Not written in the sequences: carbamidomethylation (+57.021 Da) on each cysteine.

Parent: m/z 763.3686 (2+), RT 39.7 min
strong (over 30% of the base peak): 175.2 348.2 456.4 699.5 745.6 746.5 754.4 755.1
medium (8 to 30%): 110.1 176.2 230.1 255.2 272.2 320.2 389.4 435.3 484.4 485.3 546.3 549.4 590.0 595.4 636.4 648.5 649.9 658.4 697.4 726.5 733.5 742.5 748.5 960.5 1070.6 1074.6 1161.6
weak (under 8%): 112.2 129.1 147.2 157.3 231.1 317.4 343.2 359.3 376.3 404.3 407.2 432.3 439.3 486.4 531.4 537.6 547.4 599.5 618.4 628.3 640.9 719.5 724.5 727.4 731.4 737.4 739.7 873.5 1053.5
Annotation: 175.2 = y1, 272.2 = y2, 359.3 = y3, 456.4 = y4, 546.3 = y9^2, 590.0 = y10^2, 658.4 = y11^2, 112.2 = b1, 348.2 = b3, 435.3 = b4, 549.4 = b5, 636.4 = b6, 1070.6 = b9, 157.3 = y1-H2O, 255.2 = y2-NH3, 439.3 = y4-NH3, 595.4 = y5-NH3, 726.5 = y6-NH3, 873.5 = y7-NH3, 960.5 = y8-NH3, 1074.6 = y9-NH3, 1161.6 = y10-NH3, 531.4 = b5-H2O, 618.4 = b6-H2O, 1053.5 = b9-NH3, 320.2 = a3, 407.2 = a4, 754.4 = prec-H2O^2, 110.1 = imm(H), 727.4 = y6-NH3+i
ID: [-17.0265]-QVHSNSFMRPSPR, 0.99
Modifications: cyclisation to pyroglutamate on the N-terminus
Precursor mass error: -1.9 ppm
Explained intensity: 45%
Bond coverage: 10 of 12
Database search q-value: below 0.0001
Neutral mass: 1524.723 Da
Residues whose order the peaks leave open: F7-R9

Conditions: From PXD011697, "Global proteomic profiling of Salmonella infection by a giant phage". Sample conditions: organism: Salmonella enterica serovar Typhimurium; material: cells; medium: M9CA medium with glucose. The digestion used trypsin. Spectra from Orbitrap Fusion Lumos. Fragment tolerance: 0.5 m/z.